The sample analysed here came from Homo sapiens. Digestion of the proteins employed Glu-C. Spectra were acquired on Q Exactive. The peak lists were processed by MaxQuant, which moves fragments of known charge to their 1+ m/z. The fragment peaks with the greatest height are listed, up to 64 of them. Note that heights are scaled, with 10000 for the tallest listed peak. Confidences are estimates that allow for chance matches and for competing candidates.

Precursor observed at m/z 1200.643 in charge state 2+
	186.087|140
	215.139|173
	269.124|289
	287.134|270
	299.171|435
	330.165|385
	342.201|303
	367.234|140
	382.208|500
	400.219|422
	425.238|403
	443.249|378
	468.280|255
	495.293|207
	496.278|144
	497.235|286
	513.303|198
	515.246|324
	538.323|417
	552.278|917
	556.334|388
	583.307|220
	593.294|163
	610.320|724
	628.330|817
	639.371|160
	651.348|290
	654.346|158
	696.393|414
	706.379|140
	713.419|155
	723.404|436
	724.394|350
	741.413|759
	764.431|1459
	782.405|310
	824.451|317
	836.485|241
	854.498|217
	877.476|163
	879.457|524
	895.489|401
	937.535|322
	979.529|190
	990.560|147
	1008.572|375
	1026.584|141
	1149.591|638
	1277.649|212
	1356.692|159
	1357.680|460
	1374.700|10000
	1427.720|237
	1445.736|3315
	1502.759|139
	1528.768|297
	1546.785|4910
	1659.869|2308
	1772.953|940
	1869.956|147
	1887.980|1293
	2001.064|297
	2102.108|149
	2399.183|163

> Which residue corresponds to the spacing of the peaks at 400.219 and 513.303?
The spacing of 113.084 matches leucine or isoleucine (L/I), whose residue mass is 113.084.

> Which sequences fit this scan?
  IGQTLDLLTAPQGNVDLVRFTE | 0.99

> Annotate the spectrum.
GQ internal	186.09
TL internal	215.14
GQT-H2O internal	269.12
GQT internal	287.13
b3	299.17
TLD internal	330.17
LDL internal	342.20
b4-H2O	382.21
b4	400.22
TLDL internal	443.25
b5-H2O	495.29
b5-NH3	496.28
b5	513.30
y4	552.28
b6-H2O	610.32
b6	628.33
y5	651.35
a7	713.42
b7-H2O	723.40
b7-NH3	724.39
b7	741.41
y6	764.43
b8-H2O	836.49
b8	854.50
y7	879.46
b9-H2O	937.54
b10-H2O	1008.57
b10	1026.58
y10	1149.59
y11	1277.65
y12-H2O	1356.69
y12-NH3	1357.68
y12	1374.70
y13-H2O	1427.72
y13	1445.74
y14-H2O	1528.77
y14	1546.79
y15	1659.87
y16	1772.95
y17-H2O	1869.96
y17	1887.98
y18	2001.06
y19	2102.11

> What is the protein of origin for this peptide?
Farnesyl pyrophosphate synthase (FDPS, P14324), residues 235 to 256.

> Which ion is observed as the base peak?
The peak at m/z 1374.700 belongs to y12, i.e. the last 12 residues (PQGNVDLVRFTE), charge 1+.

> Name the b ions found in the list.
b3, b4, b5, b6, b7, b8 and b10.

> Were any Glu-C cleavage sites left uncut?
No.